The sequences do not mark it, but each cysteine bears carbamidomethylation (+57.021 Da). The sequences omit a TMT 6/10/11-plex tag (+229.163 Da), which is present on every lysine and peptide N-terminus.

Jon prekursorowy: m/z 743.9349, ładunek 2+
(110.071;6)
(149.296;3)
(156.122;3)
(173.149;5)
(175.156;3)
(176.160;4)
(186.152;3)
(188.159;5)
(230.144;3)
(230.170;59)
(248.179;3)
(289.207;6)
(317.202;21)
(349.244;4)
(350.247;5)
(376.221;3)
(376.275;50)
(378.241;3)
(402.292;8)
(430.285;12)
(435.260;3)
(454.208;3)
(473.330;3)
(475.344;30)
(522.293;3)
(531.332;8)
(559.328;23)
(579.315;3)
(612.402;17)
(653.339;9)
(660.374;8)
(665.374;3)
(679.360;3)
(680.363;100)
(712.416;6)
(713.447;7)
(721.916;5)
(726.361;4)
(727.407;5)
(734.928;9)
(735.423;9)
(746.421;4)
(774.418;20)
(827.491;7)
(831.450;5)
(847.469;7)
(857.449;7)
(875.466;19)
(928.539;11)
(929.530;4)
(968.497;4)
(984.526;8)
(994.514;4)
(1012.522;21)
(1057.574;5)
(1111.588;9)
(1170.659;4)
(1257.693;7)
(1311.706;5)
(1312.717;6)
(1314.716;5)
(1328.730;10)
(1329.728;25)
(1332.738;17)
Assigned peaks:
immonium H: 110.071
intact tag: 230.170
a1: 289.207
b1: 317.202
y1: 376.275
a2: 402.292
b2: 430.285
y2: 475.344
a3: 531.332
b3: 559.328
y3: 612.402
b4: 660.374
y4: 713.447
prec-H2O 2+: 734.928
prec-NH3 2+: 735.423
a5: 746.421
b5: 774.418
y5: 827.491
a6: 847.469
b6-H2O: 857.449
b6: 875.466
y6: 928.539
a7: 984.526
b7-H2O: 994.514
b7: 1012.522
y7: 1057.574
b8: 1111.588
y8: 1170.659
Match: SLETNTHVK (prob. 0.99)
Mods: only the fixed ones | Molecular formula: C59[13C]8H113N15[15N]2O20 | Precursor mass error: -0.3 ppm | Bond coverage: 8 of 8 | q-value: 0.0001 | From protein: Tropomodulin-2 (Tmod2, Q9JKK7) | Position in protein: 221-229 | Observed mass: 1485.855 Da

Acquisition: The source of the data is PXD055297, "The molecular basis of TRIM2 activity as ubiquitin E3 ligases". Species listed for the study: Homo sapiens and Mus musculus. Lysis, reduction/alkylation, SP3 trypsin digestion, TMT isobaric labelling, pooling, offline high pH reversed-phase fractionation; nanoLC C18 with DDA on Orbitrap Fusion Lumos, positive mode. Conditions of this sample: method: TMT isobaric labelling, high pH reversed-phase fractionation, nanoLC-MS/MS DDA; fraction: fraction 11. The digestion used trypsin. The peptide ions were fragmented by HCD.